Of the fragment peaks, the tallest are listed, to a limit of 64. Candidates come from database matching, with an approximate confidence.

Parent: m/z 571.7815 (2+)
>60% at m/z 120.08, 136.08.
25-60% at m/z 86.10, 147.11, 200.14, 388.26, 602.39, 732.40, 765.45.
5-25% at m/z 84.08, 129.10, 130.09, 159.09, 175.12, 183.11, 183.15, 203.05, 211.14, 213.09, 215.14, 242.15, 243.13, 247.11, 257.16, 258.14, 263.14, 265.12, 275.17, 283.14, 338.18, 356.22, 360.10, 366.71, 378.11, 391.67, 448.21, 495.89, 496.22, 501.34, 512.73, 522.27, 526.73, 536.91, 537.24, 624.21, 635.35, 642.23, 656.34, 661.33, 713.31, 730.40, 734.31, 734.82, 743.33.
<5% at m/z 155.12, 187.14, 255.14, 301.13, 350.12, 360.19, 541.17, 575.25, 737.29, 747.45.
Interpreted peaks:
m/z 147.11: y1
m/z 275.17: y2
m/z 388.26: y3
m/z 501.34: y4
m/z 602.39: y5
m/z 765.45: y6
m/z 378.11: b3
m/z 541.17: b4
m/z 642.23: b5
m/z 129.10: y1-H2O
m/z 130.09: y1-NH3
m/z 257.16: y2-H2O
m/z 258.14: y2-NH3
m/z 747.45: y6-H2O
m/z 360.10: b3-H2O
m/z 624.21: b5-H2O
m/z 737.29: b6-H2O
m/z 203.05: a2
m/z 350.12: a3
m/z 187.14: internal TI-CO
m/z 215.14: internal TI
m/z 242.15: internal LQ
m/z 247.11: internal YT-H2O
m/z 265.12: internal YT
m/z 84.08: immonium K-NH3
m/z 86.10: immonium L/I
m/z 120.08: immonium F
m/z 136.08: immonium Y
Likeliest peptide: C[+39.9949]SFYTILQK 70%

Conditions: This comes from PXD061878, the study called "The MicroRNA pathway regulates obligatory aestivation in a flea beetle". Sample source (organism): Psylliodes chrysocephalus. Conditions of this sample: material: whole body, adult females (pool of 4). The digest was prepared with trypsin. Mass spectrometer Q Exactive, fragmentation HCD.